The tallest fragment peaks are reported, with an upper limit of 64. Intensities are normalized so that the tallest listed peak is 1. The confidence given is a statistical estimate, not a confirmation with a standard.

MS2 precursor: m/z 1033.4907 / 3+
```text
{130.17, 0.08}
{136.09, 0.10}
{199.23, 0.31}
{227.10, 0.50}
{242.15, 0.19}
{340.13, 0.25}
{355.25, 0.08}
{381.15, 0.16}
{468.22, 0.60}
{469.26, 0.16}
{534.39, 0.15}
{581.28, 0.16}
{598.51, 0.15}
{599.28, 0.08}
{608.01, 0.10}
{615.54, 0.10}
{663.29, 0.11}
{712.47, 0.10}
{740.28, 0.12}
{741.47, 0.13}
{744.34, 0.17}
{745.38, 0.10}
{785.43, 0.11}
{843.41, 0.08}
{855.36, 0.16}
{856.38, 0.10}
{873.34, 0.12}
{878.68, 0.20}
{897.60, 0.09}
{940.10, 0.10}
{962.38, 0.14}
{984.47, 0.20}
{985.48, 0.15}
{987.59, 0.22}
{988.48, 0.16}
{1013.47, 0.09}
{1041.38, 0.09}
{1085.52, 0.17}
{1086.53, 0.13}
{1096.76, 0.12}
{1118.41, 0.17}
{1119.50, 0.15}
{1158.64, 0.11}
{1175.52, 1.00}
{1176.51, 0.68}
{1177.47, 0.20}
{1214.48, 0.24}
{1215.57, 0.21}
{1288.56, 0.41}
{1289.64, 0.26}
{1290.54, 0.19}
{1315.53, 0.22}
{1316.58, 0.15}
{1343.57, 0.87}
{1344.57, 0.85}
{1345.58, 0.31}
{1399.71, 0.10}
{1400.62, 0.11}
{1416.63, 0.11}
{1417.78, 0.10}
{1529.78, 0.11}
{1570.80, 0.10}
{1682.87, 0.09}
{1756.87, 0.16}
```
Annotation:
136.09  imm. Y
199.23  a2
227.10  b2
381.15  y3
468.22  y4
469.26  y4 13C
581.28  y5
608.01  b10^2
740.28  b6
744.34  y6
745.38  y6 13C
785.43  b13^2
855.36  b7
873.34  y7
878.68  y15^2
962.38  b16^2
984.47  b8
985.48  b8 13C
987.59  y8
988.48  y8 13C
1085.52  b9
1086.53  b9 13C
1118.41  y9
1119.50  y9 13C
1175.52  y10
1176.51  y10 13C
1214.48  b10
1215.57  b10 13C
1288.56  y11
1289.64  y11 13C
1315.53  a11
1343.57  b11
1344.57  b11 13C
1399.71  y12-NH3
1400.62  y12-NH3 13C
1416.63  y12
1417.78  y12 13C
1529.78  y13
1682.87  b14
Sequence: LLDRNQDETEEPELQLGMNEYLSSFK
P(correct): 99%
Molecular formula: C133H208N34O49S; Theoretical neutral mass: 3097.4550 Da; Mass error: -1.5 ppm; Share of listed intensity explained: 75%; Bond coverage: 18 of 25; Neutral mass: 3097.450 Da; Order not fixed by the main ion series: D3-Q6, P12-E13, S24-K26

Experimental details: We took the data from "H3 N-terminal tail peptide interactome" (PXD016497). This one is from Xenopus laevis. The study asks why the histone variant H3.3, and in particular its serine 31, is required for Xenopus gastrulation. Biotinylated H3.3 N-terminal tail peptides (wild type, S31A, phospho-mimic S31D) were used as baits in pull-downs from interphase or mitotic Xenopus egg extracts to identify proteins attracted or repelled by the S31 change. Conditions of this sample: material: egg extract; extract: biotinylated H3.3 N-terminal tail peptide pull-down, streptavidin beads. Protease: trypsin. MS/MS on Orbitrap Fusion, fragmentation by HCD. Fragment tolerance: 0.5 m/z.